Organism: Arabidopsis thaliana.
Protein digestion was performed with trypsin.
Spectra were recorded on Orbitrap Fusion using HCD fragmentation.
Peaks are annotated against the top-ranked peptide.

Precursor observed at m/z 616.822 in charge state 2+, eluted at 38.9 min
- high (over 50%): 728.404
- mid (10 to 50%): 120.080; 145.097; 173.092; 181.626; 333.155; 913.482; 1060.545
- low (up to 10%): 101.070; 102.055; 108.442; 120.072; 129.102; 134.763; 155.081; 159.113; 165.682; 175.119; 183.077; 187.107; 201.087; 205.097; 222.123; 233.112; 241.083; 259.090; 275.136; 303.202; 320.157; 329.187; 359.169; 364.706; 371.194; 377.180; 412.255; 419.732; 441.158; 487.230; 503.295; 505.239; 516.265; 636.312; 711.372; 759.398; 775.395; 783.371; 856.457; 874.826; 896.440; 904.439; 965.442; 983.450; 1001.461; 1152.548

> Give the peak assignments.
* 175.119 = y1+ +R
* 728.404 = y6+
* 364.706 = y6++
* 856.457 = y7+ +Q
* 913.482 = y8+ +G
* 1060.545 = y9+ +F
* 173.092 = b2+ +TA
* 320.157 = b3+ +F
* 377.180 = b4+ +G
* 505.239 = b5+ +Q
* 711.372 = y6-NH3+
* 419.732 = y7-H2O++
* 155.081 = b2-H2O+
* 359.169 = b4-H2O+
* 487.230 = b5-H2O+
* 145.097 = a2+
* 205.097 = internal FG
* 333.155 = internal FGQ
* 101.070 = imm. Q
* 120.080 = imm. F

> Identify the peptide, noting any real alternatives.
- TAFGQPSQQLR (0.99)

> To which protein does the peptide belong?
Protein PsbN (psbN, P62113), residues 25 to 35.

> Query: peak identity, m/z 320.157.
m/z 320.157 is labelled b3+, which refers to the first 3 residues (TAF), charge 1+.

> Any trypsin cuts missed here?
No missed sites.